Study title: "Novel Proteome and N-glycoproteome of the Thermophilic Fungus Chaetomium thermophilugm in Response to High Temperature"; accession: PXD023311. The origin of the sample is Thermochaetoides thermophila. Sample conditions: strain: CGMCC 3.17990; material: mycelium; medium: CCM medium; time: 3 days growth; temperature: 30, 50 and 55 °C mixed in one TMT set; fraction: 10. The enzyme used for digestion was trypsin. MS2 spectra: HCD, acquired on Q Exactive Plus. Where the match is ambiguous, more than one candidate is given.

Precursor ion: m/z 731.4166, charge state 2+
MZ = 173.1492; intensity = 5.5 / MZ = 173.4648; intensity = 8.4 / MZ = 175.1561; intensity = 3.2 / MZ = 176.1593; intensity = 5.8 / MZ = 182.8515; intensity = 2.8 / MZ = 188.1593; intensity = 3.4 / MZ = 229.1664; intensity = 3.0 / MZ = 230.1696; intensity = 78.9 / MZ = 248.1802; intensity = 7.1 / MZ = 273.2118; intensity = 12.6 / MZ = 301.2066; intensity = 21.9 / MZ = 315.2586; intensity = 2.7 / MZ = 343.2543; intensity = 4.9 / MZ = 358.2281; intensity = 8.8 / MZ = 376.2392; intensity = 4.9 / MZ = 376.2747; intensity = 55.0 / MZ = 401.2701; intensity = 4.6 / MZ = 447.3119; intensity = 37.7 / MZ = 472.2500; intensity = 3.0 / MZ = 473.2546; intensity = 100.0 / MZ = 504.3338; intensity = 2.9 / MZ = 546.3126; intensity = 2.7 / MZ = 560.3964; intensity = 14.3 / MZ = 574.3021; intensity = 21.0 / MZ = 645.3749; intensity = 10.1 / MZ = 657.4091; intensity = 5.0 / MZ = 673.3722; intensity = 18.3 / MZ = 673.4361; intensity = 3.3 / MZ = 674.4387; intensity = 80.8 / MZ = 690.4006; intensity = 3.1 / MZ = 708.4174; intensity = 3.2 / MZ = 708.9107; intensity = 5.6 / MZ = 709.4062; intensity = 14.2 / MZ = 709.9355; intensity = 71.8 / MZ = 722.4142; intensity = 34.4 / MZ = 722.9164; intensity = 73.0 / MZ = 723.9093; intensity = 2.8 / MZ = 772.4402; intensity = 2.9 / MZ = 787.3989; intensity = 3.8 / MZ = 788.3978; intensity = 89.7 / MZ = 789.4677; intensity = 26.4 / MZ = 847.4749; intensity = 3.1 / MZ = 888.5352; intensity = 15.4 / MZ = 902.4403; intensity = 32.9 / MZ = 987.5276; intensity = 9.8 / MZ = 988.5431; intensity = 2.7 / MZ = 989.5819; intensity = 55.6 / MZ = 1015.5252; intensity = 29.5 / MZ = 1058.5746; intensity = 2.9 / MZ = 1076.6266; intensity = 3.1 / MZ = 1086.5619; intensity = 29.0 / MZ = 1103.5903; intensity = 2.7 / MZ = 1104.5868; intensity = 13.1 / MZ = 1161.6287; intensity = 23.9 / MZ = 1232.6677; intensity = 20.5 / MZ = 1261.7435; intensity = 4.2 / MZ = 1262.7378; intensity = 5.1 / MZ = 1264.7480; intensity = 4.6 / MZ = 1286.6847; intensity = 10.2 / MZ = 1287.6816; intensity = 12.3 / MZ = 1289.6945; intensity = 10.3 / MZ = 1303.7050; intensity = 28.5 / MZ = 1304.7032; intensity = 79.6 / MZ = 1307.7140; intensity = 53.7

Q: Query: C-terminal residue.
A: It is lysine (K).

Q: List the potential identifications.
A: (+229.16)-AGDTVDNLAK(+229.16)
Estimated confidence: 99%
Not ruled out: none in contention

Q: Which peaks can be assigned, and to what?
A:
mz,ion
230.1696,intact tag
273.2118,a1
301.2066,b1
358.2281,b2
376.2747,y1
447.3119,y2
473.2546,b3
560.3964,y3
574.3021,b4
645.3749,a5
657.4091,y4-NH3
673.3722,b5
674.4387,y4
722.4142,prec-H2O++
772.4402,y5-NH3
788.3978,b6
789.4677,y5
888.5352,y6
902.4403,b7
987.5276,a8
989.5819,y7
1015.5252,b8
1086.5619,b9
1161.6287,y9

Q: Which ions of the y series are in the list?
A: y1, y2, y3, y4, y5, y6, y7 and y9.

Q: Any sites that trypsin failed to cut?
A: No.